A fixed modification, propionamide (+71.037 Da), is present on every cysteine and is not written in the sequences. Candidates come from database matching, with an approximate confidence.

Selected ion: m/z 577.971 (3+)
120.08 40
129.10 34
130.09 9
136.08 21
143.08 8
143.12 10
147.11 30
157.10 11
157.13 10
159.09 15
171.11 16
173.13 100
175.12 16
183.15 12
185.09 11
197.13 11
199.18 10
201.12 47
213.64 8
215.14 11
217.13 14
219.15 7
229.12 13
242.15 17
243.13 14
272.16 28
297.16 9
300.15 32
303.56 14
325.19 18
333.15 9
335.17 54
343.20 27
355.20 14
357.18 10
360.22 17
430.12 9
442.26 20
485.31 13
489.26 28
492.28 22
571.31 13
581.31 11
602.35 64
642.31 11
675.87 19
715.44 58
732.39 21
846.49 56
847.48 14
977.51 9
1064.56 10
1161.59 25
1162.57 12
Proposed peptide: SLAAVEPSMMLLENVK
Certainty: confident, 99%
Could also be: none
Mods: none | Share of listed intensity explained: 61% | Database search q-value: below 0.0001 | Protein: Family with sequence similarity 151 member B (FAM151B, A0A3Q1N8K4) | Residues: 119-134
Annotated peaks:
120.08 40 ?
129.10 34 y1-H2O
130.09 9 y1-NH3
136.08 21 ?
143.08 8 int(AA)
143.12 10 int(AV-CO)
147.11 30 y1
157.10 11 int(PS-CO)
157.13 10 ?
159.09 15 ?
171.11 16 int(AV)
173.13 100 a2
175.12 16 ?
183.15 12 ?
185.09 11 int(PS)
197.13 11 ?
199.18 10 ?
201.12 47 b2
213.64 8 ?
215.14 11 int(LE-CO)
217.13 14 ?
219.15 7 ?
229.12 13 int(VE)
242.15 17 int(AAV)
243.13 14 int(LE)
272.16 28 b3
297.16 9 ?
300.15 32 int(AVE)
303.56 14 ?
325.19 18 b4-H2O
333.15 9 ?
335.17 54 ?
343.20 27 b4
355.20 14 ?
357.18 10 int(LEN)
360.22 17 y3
430.12 9 ?
442.26 20 b5
485.31 13 ?
489.26 28 y4
492.28 22 ?
571.31 13 b6
581.31 11 y10^2
602.35 64 y5
642.31 11 ?
675.87 19 ?
715.44 58 y6
732.39 21 ?
846.49 56 ?
847.48 14 ?
977.51 9 y8
1064.56 10 y9
1161.59 25 y10
1162.57 12 ?

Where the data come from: The sample under study is from Bos taurus. Experimental condition: strain: German Holstein; material: kidney cortex and medulla; medium: total mixed ration, 15% crude protein. Protease for the digest: trypsin. Measured on Q Exactive HF.